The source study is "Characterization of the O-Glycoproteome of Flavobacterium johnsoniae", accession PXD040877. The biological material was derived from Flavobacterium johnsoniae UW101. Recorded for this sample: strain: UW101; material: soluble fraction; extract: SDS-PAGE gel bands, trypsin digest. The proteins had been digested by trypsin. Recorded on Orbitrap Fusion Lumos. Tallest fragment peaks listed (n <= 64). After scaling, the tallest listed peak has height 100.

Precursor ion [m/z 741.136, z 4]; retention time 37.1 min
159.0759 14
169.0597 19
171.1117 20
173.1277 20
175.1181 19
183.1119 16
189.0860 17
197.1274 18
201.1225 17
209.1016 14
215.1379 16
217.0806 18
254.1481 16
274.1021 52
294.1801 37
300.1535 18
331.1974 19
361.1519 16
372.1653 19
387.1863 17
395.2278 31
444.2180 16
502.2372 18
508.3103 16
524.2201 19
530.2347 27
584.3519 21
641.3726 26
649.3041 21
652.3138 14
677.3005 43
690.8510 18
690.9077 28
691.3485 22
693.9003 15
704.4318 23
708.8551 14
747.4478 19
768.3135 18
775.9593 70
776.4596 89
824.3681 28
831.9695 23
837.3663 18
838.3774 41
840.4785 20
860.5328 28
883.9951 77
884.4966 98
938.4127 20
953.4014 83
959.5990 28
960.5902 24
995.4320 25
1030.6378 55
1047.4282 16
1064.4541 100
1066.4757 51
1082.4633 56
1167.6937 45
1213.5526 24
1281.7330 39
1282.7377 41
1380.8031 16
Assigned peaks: 159.0759 = b2, 171.1117 = int(GL), 173.1277 = int(SI-CO), 183.1119 = int(SI-H2O), 189.0860 = int(SE-CO), 197.1274 = int(PV), 201.1225 = int(SI), 209.1016 = int(HA), 215.1379 = int(IT), 217.0806 = int(SE), 274.1021 = int(SEG), 294.1801 = y2, 300.1535 = int(EGL), 372.1653 = int(FSH), 387.1863 = int(ISEG), 395.2278 = y3, 502.2372 = a5, 508.3103 = y4, 530.2347 = b5, 584.3519 = y10(2+), 641.3726 = y11(2+), 649.3041 = a6, 677.3005 = b6, 690.9077 = y12(2+), 704.4318 = y6, 747.4478 = y13(2+), 775.9593 = y14(2+), 776.4596 = y14(2+)+i, 824.3681 = b7, 831.9695 = y15-NH3(2+), 840.4785 = y15(2+), 860.5328 = y7, 883.9951 = y16(2+), 884.4966 = y16(2+)+i, 938.4127 = b8, 959.5990 = y8, 995.4320 = b9, 1030.6378 = y9, 1064.4541 = b10-H2O, 1082.4633 = b10, 1167.6937 = y10, 1281.7330 = y11, 1282.7377 = y11+i, 1380.8031 = y12
Assignment: TGFSHFFNGSISEGLVNHAVRPVITFK
Certainty: 99%
Not ruled out: -
Molecular formula: C137H205N37O37 | Share of listed intensity explained: 75% | Backbone bonds with an ion: 21 of 26 | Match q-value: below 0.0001 | Precursor neutral mass: 2960.515 Da | Order not fixed by the main ion series: T1-G2, F3-H5, P22-V23, F26-K27